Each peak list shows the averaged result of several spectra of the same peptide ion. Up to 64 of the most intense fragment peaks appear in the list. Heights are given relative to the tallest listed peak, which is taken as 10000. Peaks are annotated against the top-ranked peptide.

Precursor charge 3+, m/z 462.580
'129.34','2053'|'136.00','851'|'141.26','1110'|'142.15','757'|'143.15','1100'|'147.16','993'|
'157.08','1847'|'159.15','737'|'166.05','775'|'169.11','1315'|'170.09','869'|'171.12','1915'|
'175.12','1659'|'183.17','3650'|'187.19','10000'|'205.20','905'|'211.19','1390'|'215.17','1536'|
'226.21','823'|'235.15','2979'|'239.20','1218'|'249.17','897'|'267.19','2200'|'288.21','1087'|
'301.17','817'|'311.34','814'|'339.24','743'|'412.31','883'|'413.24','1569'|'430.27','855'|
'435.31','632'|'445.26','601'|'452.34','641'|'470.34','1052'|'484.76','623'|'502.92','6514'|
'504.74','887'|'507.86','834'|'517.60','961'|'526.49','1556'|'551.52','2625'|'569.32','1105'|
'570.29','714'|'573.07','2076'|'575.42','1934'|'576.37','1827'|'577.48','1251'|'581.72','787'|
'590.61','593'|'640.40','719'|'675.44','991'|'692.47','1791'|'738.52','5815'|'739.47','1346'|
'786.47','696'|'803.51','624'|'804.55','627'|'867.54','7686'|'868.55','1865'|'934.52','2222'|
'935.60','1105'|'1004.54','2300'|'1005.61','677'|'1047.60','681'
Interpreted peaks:
m/z 136.00: imm(Y)
m/z 143.15: a(2)
m/z 147.16: y(1)
m/z 171.12: b(2)
m/z 339.24: b(4)
m/z 413.24: y(3)
m/z 452.34: b(5)
m/z 573.07: y(9)²⁺
m/z 675.44: y(5)
m/z 786.47: y(6)-NH3
m/z 803.51: y(6)
m/z 934.52: y(7)
m/z 935.60: y(7)+i
m/z 1047.60: y(8)
Hits:
#1 IGAPIMQVYHEK | highly likely
Modified residues: none
Formula: C63H100N16O17S
Monoisotopic mass: 1384.7173 Da
Stretches of unproven order: I1-G2, V8-Y9, H10-E11

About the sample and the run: The biological material was derived from Zea mays. Peptides were fragmented with HCD. Fragments were measured at unit resolution, so match them within 0.5 m/z.